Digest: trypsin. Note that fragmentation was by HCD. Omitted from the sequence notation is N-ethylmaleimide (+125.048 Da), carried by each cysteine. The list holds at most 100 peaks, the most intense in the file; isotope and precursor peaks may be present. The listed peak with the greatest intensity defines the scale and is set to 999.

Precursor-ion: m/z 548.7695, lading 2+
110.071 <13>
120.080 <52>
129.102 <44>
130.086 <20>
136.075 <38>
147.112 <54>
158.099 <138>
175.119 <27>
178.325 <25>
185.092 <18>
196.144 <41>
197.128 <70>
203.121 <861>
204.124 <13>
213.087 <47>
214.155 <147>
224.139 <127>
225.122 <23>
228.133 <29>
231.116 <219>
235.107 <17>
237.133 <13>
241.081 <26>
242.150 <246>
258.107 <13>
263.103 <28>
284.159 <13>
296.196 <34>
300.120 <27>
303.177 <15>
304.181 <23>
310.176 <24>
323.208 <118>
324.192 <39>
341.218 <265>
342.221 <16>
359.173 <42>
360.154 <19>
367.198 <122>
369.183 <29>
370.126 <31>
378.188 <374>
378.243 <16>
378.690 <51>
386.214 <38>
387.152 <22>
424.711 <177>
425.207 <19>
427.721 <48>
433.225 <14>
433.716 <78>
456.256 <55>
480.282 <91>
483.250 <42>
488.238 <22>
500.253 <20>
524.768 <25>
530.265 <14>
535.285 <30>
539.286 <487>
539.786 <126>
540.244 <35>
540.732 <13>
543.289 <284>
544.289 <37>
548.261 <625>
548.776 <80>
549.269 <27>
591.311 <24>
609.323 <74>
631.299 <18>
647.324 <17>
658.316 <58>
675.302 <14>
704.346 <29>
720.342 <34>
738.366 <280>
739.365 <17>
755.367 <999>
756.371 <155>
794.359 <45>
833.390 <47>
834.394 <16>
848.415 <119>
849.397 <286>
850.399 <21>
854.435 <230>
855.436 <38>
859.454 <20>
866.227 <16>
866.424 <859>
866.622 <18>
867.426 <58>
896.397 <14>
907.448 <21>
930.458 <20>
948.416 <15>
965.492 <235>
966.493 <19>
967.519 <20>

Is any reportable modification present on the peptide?
No.

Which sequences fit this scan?
MVQEELGYK (very high)

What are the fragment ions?
- y1 +K, 147.112
- y2 +Y, 310.176
- y3 +G, 367.198
- y4 +L, 480.282
- y5 +E, 609.323
- y6 +E, 738.366
- y7 +Q, 866.424
- y7++, 433.716
- y8 +V, 965.492
- y8++, 483.250
- b2 +MV, 231.116
- b3 +Q, 359.173
- y1-H2O, 129.102
- y1-NH3, 130.086
- y5-H2O, 591.311
- y7-H2O, 848.415
- y7-NH3, 849.397
- y7-H2O++, 424.711
- y7-NH3++, 425.207
- a2, 203.121
- internal-VQ, 228.133
- internal-QE, 258.107
- internal-QEE, 387.152
- immonium Y, 136.075
- a2 iso1, 204.124
- y6 iso1, 739.365
- y7-NH3 iso1, 850.399
- y7 iso1, 867.426
- y8 iso1, 966.493
Looks chimeric with: QLVPDSPSPR, charge 2, m/z 548.29; its peaks: y1 175.119, b2 242.150, b3 341.218, y4 456.256, y5 543.289, y6 658.316, y7 755.367, y8 854.435, y9 967.519